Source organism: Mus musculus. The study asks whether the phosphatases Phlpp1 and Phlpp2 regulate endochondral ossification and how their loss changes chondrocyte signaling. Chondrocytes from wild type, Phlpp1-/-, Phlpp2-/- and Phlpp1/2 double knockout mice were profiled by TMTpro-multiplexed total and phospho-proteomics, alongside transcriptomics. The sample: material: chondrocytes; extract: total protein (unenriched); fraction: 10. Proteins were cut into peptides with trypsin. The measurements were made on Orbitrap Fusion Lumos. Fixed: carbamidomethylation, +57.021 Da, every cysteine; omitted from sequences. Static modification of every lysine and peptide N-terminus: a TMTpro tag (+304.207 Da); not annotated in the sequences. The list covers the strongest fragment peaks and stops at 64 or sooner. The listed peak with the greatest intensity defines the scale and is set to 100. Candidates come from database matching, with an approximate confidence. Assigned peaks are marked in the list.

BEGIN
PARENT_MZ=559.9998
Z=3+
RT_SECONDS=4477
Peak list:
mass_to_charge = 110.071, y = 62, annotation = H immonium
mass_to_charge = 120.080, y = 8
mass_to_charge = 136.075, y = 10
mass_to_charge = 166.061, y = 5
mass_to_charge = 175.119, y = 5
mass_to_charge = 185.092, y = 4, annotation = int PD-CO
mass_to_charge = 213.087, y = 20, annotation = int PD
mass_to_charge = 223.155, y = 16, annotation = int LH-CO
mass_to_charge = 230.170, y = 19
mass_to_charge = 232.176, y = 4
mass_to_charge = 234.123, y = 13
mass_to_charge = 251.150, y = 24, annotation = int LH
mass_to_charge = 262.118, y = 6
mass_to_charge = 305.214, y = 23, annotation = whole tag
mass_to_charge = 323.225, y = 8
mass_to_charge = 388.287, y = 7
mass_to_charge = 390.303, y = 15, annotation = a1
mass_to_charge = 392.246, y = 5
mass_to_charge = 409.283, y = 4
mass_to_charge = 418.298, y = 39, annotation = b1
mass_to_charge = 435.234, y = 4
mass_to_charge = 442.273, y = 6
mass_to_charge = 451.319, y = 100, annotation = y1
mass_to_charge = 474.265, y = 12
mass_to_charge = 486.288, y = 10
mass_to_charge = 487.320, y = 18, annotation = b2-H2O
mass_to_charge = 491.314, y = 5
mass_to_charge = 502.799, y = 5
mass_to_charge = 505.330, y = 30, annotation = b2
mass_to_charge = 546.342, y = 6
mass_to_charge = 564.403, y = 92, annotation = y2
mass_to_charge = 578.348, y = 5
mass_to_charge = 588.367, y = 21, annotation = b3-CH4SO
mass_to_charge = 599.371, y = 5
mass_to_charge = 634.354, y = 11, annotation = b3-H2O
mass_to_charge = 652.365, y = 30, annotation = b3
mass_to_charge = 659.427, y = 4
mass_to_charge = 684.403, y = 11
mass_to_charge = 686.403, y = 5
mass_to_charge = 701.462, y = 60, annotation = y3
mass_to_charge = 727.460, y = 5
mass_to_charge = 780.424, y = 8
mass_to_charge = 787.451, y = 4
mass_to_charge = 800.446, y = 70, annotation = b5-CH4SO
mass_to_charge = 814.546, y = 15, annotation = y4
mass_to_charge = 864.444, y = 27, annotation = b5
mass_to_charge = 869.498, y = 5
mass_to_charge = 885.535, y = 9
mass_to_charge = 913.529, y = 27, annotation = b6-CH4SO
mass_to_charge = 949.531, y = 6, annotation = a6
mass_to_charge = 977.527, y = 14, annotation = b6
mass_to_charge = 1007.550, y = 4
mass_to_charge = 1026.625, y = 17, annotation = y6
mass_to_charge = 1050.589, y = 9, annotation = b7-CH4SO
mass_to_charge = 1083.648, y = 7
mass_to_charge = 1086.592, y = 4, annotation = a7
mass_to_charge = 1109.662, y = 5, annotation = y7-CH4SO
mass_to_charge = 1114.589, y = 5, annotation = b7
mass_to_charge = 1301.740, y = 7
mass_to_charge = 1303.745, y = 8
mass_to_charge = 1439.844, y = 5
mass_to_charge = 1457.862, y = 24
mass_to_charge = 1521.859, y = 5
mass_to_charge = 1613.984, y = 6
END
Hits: {"ISM(ox)PDLHLK": 0.99}
PTMs: oxidation on M3; Bond coverage: 7 of 8; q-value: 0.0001; Protein match: AHNAK nucleoprotein (Ahnak, E9Q616); Residues the ladder does not order: P4-D5